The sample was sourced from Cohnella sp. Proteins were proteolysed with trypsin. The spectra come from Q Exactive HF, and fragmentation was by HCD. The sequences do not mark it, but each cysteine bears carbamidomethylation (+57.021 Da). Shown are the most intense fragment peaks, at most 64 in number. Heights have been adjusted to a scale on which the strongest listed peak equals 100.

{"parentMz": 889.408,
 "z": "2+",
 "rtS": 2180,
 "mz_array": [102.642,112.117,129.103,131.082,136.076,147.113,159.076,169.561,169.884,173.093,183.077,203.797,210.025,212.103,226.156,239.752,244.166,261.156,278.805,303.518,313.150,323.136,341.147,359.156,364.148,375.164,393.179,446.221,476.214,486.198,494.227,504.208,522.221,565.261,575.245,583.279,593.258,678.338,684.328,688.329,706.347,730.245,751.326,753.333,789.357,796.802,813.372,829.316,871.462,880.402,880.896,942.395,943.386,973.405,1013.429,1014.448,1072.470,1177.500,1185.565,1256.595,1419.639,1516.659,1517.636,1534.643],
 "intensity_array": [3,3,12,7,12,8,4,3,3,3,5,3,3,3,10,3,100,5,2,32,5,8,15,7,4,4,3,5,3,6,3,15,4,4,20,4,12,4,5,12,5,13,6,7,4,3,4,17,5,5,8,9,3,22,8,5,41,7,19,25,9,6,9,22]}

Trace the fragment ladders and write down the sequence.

The precursor ion at m/z 889.408 carries charge 2+, so its neutral mass is 1776.801 Da.

Reading from the C-terminal end, the y series starts at water plus a proton (19.018):
y1 147.113: +128.095 = K
y2 244.166: +97.053 = P
y4 446.221: +202.055 = possibly D + S (order not shown)
y5 583.279: +137.058 = H
y6 684.328: +101.049 = T
y7 813.372: +129.044 = E
y8 973.405: +160.033 = C(+57.02)
y9 1072.470: +99.065 = V
y10 1185.565: +113.095 = L/I
y11 1256.595: +71.030 = A
What remains between the final y ion and the whole peptide (MH+)? 521.21 = residues not identified by this step

Reading from the N-terminal end, the b series starts at a proton (1.007):
b? 359.156: +358.149 = residues not identified by this step
b? 522.221: +163.065 = Y
b? 593.258: +71.037 = A
b? 706.347: +113.089 = L/I
b? 1419.639: +713.292 = residues not identified by this step
End of the b ladder to MH+ - H2O: 340.16 = residues not identified by this step

Joining the ladders at b 1419.639 and y 446.221: 87.04 = S
Joining the ladders at b 1419.639 and y 244.166: 115.01 = D

Together the steps give (358.149 Da)YALVCETHSDPK, with each open stretch written as its mass. Leu and Ile weigh the same, so both are written L.

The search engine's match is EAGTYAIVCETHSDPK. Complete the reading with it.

EAGT accounts for the 358.149 gap (calc. 358.149).
The peptide's calculated mass is 1776.799 Da.

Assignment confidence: 99%
Assignments: y1 147.113, y2 244.166, y4 446.221, y5 583.279, y6 684.328, y7 813.372, y8 973.405, y9 1072.470, y10 1185.565, y11 1256.595, y14++ 789.357, b4 359.156, b5 522.221, b6 593.258, b7 706.347, b13 1419.639, b14 1534.643, y1-H2O 129.103, y2-H2O 226.156, b2-H2O 183.077, b4-H2O 341.147, b5-H2O 504.208, b6-H2O 575.245, b7-H2O 688.329, b11-H2O 1177.500, b14-H2O 1516.659, a2 173.093, a5 494.227, a6 565.261, prec-H2O++ 880.402, prec-NH3++ 880.896, int GT-CO 131.082, int GT 159.076, int AGTY 393.179, immonium Y 136.076